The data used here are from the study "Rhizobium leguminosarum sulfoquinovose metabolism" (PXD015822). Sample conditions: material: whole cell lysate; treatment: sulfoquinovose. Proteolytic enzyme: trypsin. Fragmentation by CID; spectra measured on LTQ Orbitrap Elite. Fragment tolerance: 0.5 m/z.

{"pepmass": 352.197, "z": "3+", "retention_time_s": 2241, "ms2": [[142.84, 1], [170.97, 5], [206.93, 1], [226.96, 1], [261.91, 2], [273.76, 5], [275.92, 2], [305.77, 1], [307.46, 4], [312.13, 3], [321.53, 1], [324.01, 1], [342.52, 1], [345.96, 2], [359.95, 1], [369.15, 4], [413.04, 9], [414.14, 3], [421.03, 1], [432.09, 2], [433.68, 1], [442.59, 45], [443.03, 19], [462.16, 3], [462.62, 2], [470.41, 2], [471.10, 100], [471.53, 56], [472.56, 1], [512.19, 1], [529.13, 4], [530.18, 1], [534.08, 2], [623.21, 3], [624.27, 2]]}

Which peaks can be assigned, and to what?
y3 +HTR = 413.04; y5 +PL = 623.21; y5^2 = 312.13; y6^2 +N = 369.15; y7^2 +F = 442.59; y8^2 +G = 471.10; b2 +IG = 170.97; b4 +FN = 432.09; b5 +P = 529.13; y8-H2O^2 = 462.16; b5 M+1 = 530.18

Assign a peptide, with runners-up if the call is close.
{"IGFNPLHTR": "secure, 99%"}

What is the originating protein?
Imidazolonepropionase (hutI, A0A179BV65, Rhizobium leguminosarum), residues 403 to 411 (other genes whose proteins hold it: 1).